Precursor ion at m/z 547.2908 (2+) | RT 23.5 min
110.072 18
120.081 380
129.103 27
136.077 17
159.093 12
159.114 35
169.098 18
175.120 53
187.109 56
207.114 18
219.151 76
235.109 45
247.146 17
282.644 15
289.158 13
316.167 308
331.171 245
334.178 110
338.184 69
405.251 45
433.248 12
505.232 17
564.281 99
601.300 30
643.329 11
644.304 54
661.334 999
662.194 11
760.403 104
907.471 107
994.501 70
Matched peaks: y1+ (175.120); y2+ (338.184); y4+ (564.281); y4++ (282.644); y5+ (661.334); y5++ (331.171); y6+ (760.403); y7+ (907.471); y8+ (994.501); b2+ (187.109); b3+ (334.178); b4+ (433.248); y5-H2O+ (643.329); y5-NH3+ (644.304); b2-H2O+ (169.098); b3-H2O+ (316.167); a2+ (159.114); a4+ (405.251); internal SF-CO (207.114); internal FV-CO (219.151); internal SF (235.109); internal FV (247.146); imm(F) (120.081); imm(Y) (136.077)
First choice: VSFVPPEYR (0.99)
Molecular formula: C52H76N12O14
Error: +6.1 ppm
Matched intensity: 96%
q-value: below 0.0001
From protein: uroporphyrinogen-III C-methyltransferase (DEACI_2418, A0A8S0X5L2)
Protein positions: 358-366
Precursor neutral mass: 1092.567 Da
Residues the ladder does not order: P6-E7

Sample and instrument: Derived from Acididesulfobacillus acetoxydans. Sample details: strain: DSM 29876; material: cells; medium: anoxic basal medium with glycerol and yeast extract; time: mid-exponential phase; treatment: nitrate as electron acceptor (20 mM nitrate). The peptides result from digestion with trypsin. The mass spectrometer used was Orbitrap Exploris 480, with HCD as the fragmentation method.